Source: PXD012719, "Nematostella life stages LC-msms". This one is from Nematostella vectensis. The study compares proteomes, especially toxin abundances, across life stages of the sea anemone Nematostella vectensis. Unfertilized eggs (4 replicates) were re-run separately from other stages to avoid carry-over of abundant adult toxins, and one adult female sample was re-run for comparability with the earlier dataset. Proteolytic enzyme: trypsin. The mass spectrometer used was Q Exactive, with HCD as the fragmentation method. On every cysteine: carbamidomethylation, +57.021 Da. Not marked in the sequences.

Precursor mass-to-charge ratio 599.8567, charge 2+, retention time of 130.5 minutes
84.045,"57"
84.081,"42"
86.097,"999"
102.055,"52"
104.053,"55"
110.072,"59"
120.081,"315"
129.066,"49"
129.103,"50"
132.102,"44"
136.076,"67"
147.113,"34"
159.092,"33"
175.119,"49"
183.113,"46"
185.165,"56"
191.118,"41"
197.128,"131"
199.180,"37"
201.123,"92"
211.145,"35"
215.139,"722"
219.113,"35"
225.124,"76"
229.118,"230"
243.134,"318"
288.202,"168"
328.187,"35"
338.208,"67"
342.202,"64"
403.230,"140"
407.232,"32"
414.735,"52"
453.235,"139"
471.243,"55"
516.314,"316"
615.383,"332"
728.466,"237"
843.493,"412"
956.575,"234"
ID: EIIDLVLDRI (50%) / ELIDLVLDRI (50%)
Mass alone cannot separate the I and L versions.
Fragment matches, assuming the first: imm. L/I at 86.097; a2 at 215.139; y7 at 843.493; y5 at 615.383; b2 at 243.134; y4 at 516.314; y6 at 728.466; y8 at 956.575; int. ID at 229.118; y2 at 288.202; y3 at 403.230; b4-H2O at 453.235; int. ID-CO at 201.123; b2-H2O at 225.124; b3-H2O at 338.208; int. IID at 342.202; imm. E-H2O at 84.045; b4 at 471.243; a1 at 102.055; y1 at 132.102; int. DLV at 328.187